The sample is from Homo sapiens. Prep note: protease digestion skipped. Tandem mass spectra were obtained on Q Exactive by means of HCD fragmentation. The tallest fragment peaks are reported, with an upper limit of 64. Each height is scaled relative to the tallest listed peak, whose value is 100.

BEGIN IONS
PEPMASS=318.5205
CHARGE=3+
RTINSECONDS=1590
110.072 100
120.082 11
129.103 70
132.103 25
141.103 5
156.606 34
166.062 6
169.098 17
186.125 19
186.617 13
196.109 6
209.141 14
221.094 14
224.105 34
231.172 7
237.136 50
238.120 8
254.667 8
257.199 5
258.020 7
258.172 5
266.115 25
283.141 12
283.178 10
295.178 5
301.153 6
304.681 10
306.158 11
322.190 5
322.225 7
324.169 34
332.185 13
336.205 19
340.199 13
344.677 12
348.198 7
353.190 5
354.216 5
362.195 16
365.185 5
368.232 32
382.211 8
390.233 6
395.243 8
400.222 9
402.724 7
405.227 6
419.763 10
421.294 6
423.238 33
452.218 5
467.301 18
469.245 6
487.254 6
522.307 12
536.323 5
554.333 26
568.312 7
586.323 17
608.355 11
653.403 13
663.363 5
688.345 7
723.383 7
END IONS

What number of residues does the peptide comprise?
Peptide length = 9 residues.

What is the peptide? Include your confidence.
DGKVSVHVI
Confidence: 0.99

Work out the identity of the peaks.
y(1) = 132.103, y(2) = 231.172, y(3) = 368.232, y(4) = 467.301, y(5) = 554.333, y(6) = 653.403, y(8)^2+ = 419.763, b(3) = 301.153, b(4) = 400.222, b(5) = 487.254, b(6) = 586.323, b(7) = 723.383, b(7)^2+ = 362.195, y(5)-H2O = 536.323, b(3)-H2O = 283.141, b(4)-H2O = 382.211, b(5)-H2O = 469.245, b(6)-H2O = 568.312, b(7)-H2O^2+ = 353.190, b(8)-H2O^2+ = 402.724, internal SVH-H2O = 306.158, internal SVH = 324.169, internal VHV = 336.205, internal VSVH = 423.238, imm H = 110.072